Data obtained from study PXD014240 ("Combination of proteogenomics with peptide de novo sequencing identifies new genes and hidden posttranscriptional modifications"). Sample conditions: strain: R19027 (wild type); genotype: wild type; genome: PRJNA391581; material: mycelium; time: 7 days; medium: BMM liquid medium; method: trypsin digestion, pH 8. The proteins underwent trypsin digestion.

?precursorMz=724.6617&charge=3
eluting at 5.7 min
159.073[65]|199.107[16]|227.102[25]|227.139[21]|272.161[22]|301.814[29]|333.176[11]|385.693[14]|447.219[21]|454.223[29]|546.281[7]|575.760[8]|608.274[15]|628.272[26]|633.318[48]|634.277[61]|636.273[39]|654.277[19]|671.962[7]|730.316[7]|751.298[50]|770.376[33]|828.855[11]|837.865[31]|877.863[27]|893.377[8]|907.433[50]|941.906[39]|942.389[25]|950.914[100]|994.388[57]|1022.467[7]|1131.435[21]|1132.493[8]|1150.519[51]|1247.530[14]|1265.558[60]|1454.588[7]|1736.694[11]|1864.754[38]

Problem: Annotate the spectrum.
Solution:
- y3, 333.176
- y4, 447.219
- y5, 546.281
- y6, 633.318
- y7++, 385.693
- y14++, 730.316
- y16++, 837.865
- y18++, 950.914
- y18+++, 634.277
- b3, 272.161
- b8, 770.376
- b9, 907.433
- b9++, 454.223
- b10, 1022.467
- b12, 1150.519
- b12++, 575.760
- b13, 1265.558
- y16-H2O++, 828.855
- y17-H2O++, 893.377
- y18-H2O++, 941.906
- y18-NH3++, 942.389
- b12-H2O, 1132.493
- b13-H2O, 1247.530
- internal-PE-CO, 199.107
- internal-PE, 227.102
- internal-PETNGH, 636.273

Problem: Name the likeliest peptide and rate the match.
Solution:
#1 SALPETNGHN(+0.98)GADHHSVNGEK, 0.95